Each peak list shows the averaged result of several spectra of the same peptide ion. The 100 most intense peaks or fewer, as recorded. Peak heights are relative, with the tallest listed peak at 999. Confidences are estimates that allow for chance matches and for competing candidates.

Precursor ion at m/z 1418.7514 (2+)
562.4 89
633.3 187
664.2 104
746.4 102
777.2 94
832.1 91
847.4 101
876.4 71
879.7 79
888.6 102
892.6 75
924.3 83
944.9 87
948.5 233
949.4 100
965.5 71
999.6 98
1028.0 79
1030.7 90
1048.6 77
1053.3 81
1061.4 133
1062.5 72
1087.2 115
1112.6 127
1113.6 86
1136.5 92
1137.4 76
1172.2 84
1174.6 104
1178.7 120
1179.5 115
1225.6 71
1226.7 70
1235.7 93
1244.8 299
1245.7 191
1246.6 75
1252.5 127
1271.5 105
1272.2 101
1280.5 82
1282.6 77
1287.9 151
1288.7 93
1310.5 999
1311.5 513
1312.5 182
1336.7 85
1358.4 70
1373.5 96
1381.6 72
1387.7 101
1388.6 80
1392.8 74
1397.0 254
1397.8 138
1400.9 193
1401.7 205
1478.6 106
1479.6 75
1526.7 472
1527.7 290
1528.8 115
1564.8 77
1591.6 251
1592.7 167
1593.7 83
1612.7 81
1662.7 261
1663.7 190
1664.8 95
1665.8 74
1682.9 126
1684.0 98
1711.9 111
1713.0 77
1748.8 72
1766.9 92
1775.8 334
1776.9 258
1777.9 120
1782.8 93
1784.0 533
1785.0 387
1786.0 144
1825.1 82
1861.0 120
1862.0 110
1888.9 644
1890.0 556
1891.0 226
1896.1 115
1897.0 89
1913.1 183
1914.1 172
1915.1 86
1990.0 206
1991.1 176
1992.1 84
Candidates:
  MMAC(cam)AVIFETRPALALITTIANVAMK	99%
Modified residues: carbamidomethylation on C4
Monoisotopic mass: 2835.4883 Da
Source protein: Vitellogenin-2 (VTG2, P02845)
Protein positions: 552-577
Annotation: y6 633.3; b6 664.2; y7 746.4; b7 777.2; y8 847.4; y17++ 892.6; b8 924.3; y9 948.5; y9 iso1 949.4; y19++ 1030.7; b9 1053.3; y10 1061.4; y10 iso1 1062.5; y20++ 1087.2; b10-H2O or y21++ 1136.5; y22++ 1172.2; y11 1174.6; y12 1245.7; y12 iso1 1246.6; a11 1282.6; y24++ 1287.9; b11 1310.5; b11 iso1 1311.5; b13 1478.6; b13 iso1 1479.6; y15 1526.7; y15 iso1 1527.7; b14 1591.6; b14 iso1 1592.7; b15 1662.7; b15 iso1 1663.7; y16 1682.9; y16 iso1 1684.0; b16 1775.8; b16 iso1 1776.9; y17 1784.0; y17 iso1 1785.0; b17 1888.9; b17 iso1 1890.0; y18 1913.1; y18 iso1 1914.1; b18 1990.0; b18 iso1 1991.1

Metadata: The sample is from Gallus gallus. Fragmentation by CID. The fragment scans are low resolution (about ±0.5 m/z).